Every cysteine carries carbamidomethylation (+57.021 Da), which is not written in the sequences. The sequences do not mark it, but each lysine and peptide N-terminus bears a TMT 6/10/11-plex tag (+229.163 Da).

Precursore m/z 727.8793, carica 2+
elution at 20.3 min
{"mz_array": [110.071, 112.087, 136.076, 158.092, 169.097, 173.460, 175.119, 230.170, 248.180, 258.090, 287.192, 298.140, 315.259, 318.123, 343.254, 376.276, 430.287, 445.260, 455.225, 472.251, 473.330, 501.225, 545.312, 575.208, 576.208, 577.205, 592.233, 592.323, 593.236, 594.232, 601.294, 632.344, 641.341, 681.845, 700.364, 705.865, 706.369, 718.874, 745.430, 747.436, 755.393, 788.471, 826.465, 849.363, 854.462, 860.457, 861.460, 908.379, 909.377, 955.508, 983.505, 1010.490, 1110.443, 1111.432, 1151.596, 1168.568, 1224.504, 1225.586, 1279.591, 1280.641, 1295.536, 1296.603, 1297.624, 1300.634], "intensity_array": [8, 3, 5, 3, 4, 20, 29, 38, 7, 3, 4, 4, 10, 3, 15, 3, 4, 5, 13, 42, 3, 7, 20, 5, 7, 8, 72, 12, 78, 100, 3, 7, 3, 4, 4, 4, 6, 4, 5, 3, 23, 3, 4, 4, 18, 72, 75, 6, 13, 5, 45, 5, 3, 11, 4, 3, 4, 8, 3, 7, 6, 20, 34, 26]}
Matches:
1. GGTFYVEPAER	99%
PTMs: only the fixed ones
Chemical formula: C63[13C]4H100N15[15N]O20
Theoretical neutral mass: 1453.7404 Da
Share of listed intensity explained: 29%
Cleavages seen: 8 of 10
Protein match: Disintegrin and metalloproteinase domain-containing protein 10 (ADAM10, O14672)
Organism: Homo sapiens
Neutral mass: 1453.744 Da
Order not shown by the fragments: G2-T3, P8-A9
Peak labels: 175.119 is y1; 472.251 is y4; 601.294 is y5; 700.364 is y6; 1010.490 is y8; 1168.568 is y10; 287.192 is b1; 445.260 is b3; 592.323 is b4; 755.393 is b5; 854.462 is b6; 983.505 is b7; 1151.596 is b9; 1280.641 is b10; 158.092 is y1-NH3; 455.225 is y4-NH3; 826.465 is a6; 955.508 is a7; 718.874 is precursor-H2O^2+; 298.140 is internal-EPA; 112.087 is Imm-R-NH3; 136.076 is Imm-Y; 230.170 is intact tag

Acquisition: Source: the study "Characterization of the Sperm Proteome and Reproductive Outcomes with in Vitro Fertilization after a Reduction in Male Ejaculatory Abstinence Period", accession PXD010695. Sampled organism(s): Homo sapiens. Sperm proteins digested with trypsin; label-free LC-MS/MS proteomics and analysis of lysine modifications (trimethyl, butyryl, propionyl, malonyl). Protease used: trypsin. Spectra were recorded on Orbitrap Fusion using HCD fragmentation.